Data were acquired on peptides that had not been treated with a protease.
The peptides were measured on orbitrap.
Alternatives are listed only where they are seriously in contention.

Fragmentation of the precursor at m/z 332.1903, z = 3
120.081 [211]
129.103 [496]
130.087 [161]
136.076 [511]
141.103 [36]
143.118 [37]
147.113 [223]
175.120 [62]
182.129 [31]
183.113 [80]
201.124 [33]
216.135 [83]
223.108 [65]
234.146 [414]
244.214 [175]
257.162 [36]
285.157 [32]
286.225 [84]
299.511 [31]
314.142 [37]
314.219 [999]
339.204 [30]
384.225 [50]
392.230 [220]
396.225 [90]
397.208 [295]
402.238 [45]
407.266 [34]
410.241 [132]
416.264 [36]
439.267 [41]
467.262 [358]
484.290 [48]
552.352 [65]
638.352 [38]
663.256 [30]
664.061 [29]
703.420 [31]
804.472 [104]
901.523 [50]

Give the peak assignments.
- y1, 147.113
- y2, 234.146
- y3, 397.208
- y6, 638.352
- y1-H2O, 129.103
- y1-NH3, 130.087
- y2-H2O, 216.135
- b3-H2O, 339.204
- b4-H2O, 410.241
- b5-H2O, 467.262
- a2, 201.124
- int KAG, 257.162
- imm Y, 136.076

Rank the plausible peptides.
{"EVKAGIYSK": "99%"}

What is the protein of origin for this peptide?
Guanylate-binding protein 1 (GBP1, P32455), residues 421 to 429; the same sequence is also encoded elsewhere (other genes: 1).

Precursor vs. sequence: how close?
The calculated m/z equals 332.1904; accordingly, the error equals -0.4 ppm.